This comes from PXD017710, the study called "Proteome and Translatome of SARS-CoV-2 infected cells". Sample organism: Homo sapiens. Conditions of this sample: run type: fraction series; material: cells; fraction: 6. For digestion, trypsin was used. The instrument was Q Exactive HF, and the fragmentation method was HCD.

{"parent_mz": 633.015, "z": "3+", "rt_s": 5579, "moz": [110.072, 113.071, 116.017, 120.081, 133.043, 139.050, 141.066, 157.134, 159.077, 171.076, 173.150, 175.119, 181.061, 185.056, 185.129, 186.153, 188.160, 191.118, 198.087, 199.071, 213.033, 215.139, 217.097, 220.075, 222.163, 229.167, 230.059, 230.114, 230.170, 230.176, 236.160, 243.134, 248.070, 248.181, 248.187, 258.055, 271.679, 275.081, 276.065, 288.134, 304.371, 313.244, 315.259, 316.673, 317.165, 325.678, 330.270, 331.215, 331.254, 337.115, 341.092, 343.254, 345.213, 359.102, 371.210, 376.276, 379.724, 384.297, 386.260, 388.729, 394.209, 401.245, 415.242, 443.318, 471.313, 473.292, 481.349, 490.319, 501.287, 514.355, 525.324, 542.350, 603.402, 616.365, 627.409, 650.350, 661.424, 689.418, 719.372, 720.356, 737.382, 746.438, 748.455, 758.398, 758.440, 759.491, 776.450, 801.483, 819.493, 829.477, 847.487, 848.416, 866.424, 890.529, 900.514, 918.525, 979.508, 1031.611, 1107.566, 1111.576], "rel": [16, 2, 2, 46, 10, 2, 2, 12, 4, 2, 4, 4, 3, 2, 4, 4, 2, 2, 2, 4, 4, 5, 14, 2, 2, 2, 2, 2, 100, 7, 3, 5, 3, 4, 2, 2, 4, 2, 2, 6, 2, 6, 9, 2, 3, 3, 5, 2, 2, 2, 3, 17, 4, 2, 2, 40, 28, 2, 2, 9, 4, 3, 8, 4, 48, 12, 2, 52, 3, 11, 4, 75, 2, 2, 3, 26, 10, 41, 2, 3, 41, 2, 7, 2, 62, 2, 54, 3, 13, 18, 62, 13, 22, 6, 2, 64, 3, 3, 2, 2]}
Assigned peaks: {"120.08": "imm(F)", "133.04": "imm(C(cam))", "141.07": "SA-H2O internal", "157.13": "AI-CO internal", "159.08": "SA internal", "185.13": "AI internal", "215.14": "IE-CO internal", "220.08": "SC[Carbamidomethyl]-CO internal", "230.06": "SC[Carbamidomethyl]-H2O internal", "230.11": "SAA internal", "230.17": "cleaved tag", "243.13": "IE internal", "248.07": "SC[Carbamidomethyl] internal", "275.08": "C[Carbamidomethyl]N internal", "315.26": "a1+", "317.17": "y3-NH3++", "325.68": "y3++", "343.25": "b1+", "376.28": "y1+", "443.32": "a2+", "471.31": "b2+", "473.29": "y2-NH3+", "490.32": "y2+", "514.36": "a3+", "525.32": "b3-NH3+", "542.35": "b3+", "650.35": "y3+", "661.42": "a4+", "689.42": "b4+", "719.37": "y4-H2O+", "720.36": "y4-NH3+", "737.38": "y4+", "748.46": "a5+", "758.44": "b5-H2O+", "776.45": "b5+", "819.49": "a6+", "829.48": "b6-H2O+", "847.49": "b6+", "848.42": "y5-H2O+", "866.42": "y5+", "890.53": "a7+", "900.51": "b7-H2O+", "918.53": "b7+", "979.51": "y6+", "1031.61": "b8+"}
Possible sequences:
1. [TMT6plex]-LQAFSAAIESC[Carbamidomethyl]NK[TMT6plex]: 0.99
Modifications: a TMT 6/10/11-plex tag on the N-terminus, carbamidomethylation on C11 and a TMT 6/10/11-plex tag on K13 | Molecular formula: C77[13C]8H139N19[15N]2O25S | Calculated monoisotopic mass: 1896.0181 Da | Bond coverage: 12 of 12 | From protein: Peptidyl-prolyl cis-trans isomerase FKBP4 (FKBP4, Q02790) | Protein's organism: Homo sapiens | Measured neutral mass: 1896.023 Da | Residues whose order the peaks leave open: none